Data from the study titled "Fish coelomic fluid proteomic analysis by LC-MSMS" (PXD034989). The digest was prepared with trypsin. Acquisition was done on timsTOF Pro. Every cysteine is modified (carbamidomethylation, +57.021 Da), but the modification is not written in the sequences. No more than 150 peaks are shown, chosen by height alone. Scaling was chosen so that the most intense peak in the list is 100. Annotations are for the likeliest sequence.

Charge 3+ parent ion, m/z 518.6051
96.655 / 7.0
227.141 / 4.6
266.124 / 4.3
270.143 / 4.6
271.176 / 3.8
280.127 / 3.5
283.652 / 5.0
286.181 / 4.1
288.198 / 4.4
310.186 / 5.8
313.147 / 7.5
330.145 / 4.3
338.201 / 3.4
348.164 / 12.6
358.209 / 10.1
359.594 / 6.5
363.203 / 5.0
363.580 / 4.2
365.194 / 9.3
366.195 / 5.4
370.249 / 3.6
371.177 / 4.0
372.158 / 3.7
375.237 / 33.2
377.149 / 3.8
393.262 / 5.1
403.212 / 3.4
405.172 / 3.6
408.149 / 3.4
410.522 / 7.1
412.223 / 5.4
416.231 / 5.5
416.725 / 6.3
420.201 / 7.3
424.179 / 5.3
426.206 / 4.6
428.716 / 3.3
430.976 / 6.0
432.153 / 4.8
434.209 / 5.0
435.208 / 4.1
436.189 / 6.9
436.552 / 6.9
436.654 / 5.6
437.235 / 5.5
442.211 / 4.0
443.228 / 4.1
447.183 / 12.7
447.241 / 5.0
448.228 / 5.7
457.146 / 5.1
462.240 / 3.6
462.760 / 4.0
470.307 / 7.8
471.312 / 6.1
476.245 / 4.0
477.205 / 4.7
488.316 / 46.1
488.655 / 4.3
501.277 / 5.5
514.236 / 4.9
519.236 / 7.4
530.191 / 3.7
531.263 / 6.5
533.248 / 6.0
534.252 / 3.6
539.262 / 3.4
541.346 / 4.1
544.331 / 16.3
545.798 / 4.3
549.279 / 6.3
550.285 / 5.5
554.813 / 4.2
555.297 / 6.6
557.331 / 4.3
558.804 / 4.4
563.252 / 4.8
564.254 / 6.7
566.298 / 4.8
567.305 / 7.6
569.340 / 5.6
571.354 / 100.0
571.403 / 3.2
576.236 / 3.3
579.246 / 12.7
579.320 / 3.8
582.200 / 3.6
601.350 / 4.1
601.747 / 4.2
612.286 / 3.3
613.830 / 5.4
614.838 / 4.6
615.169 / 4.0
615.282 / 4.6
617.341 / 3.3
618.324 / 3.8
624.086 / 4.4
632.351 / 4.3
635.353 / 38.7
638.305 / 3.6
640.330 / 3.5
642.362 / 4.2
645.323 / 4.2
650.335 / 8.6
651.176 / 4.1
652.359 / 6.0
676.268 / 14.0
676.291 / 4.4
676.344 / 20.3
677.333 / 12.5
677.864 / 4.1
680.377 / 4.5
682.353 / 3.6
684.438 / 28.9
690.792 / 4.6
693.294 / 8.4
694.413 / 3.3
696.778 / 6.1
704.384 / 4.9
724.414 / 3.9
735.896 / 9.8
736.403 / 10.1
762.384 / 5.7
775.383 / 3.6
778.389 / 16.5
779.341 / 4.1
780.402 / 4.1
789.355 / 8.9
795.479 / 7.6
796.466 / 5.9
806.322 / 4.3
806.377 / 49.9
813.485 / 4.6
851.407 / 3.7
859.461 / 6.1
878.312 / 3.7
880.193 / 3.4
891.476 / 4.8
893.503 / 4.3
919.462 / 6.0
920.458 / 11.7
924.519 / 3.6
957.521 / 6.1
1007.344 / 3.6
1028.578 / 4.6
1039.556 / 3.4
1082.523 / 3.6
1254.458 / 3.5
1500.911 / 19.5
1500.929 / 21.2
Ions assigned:
y2-NH3	271.176
y2	288.198
b3-NH3	348.164
y3-NH3	358.209
b3	365.194
y3	375.237
b4	462.240
y4-H2O	470.307
y4	488.316
b5-H2O	531.263
b5	549.279
y5-CH4SO	571.354
y5-H2O	617.341
y5-NH3	618.324
y5	635.353
b6	677.333
y6-CH4SO	684.438
b7-NH3	789.355
b7	806.377
y7-CH4SO	813.485
y7-H2O	859.461
b8	919.462
y9-CH4SO	1028.578
Candidate sequences: {"LNHPSQELM[+15.9949]LSLR": 0.99}
Modifications: oxidation on M9
Chemical formula: C66H112N20O21S
Error: -6.2 ppm
Bonds covered: 9 of 12
Precursor neutral mass: 1552.793 Da
Residues whose order the peaks leave open: L1-H3, L12-R13